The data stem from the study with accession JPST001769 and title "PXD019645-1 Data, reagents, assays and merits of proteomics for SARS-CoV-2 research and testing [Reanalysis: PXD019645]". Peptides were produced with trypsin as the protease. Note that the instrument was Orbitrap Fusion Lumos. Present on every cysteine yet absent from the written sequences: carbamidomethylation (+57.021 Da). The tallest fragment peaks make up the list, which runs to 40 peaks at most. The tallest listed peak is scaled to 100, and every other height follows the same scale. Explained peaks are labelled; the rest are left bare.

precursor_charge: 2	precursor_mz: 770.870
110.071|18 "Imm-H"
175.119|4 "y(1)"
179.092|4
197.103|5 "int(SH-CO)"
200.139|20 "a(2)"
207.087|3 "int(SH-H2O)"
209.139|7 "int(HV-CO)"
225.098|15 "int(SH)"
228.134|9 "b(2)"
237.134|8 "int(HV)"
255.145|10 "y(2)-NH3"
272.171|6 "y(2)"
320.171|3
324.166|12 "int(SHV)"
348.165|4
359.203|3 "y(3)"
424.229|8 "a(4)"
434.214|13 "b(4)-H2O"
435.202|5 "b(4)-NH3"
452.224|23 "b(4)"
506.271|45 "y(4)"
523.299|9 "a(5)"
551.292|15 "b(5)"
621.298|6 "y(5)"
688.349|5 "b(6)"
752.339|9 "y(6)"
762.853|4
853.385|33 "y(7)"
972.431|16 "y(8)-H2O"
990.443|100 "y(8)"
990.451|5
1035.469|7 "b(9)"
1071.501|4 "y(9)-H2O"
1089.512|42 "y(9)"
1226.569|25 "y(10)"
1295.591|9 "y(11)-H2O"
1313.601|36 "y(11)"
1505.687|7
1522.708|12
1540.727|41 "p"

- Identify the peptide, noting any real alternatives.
  NISHVHTMDFSPR
Posterior probability: 0.99

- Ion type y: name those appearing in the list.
  y1, y2, y3, y4, y5, y6, y7, y8, y9, y10 and y11.

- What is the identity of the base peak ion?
  That's y(8) at m/z 990.443, in other words the last 8 residues (HTMDFSPR), charge 1+.